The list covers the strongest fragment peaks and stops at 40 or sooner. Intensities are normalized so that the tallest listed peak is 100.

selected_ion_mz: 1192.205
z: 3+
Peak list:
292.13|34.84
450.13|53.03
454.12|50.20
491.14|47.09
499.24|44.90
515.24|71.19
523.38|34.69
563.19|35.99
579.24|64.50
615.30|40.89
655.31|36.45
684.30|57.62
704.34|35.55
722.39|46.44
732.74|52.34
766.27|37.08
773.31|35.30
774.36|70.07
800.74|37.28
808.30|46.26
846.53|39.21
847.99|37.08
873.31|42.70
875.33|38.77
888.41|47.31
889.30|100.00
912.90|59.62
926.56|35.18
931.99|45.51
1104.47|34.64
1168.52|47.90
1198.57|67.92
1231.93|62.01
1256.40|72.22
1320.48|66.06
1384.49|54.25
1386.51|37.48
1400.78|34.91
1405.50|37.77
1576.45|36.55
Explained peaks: y3 = 450.13 | y4 = 579.24 | y9 = 1168.52 | y11 = 1384.49 | y16 2+ = 912.90 | b5 = 523.38 | b14 2+ = 766.27 | b15 2+ = 847.99
Proposed peptide: IQGHSTSNVC(cam)TFAQYGAIAALESSQDC(cam)VEQM(ox)R [90%]
PTMs: carbamidomethylation on C10, carbamidomethylation on C27 and oxidation on M31
Molecular formula: C147H232N44O54S3
Theoretical neutral mass: 3573.5923 Da
Intensity explained: 20%
Bonds covered: 8 of 31
Protein's organism: Trichodesmium erythraeum
Measured neutral mass: 3573.593 Da
Order taken from the database: I1-S5, T6-Q14, A17-L21, E22-S23, S24-V28, Q30-R32

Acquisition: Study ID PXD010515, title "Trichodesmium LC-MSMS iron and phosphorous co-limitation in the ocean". The sample was sourced from Trichodesmium erythraeum IMS101. Sample details: strain: IMS101. Digestion: trypsin. What were the spectra measured on? Orbitrap Fusion. Expect fragment mass errors of up to 0.5 m/z.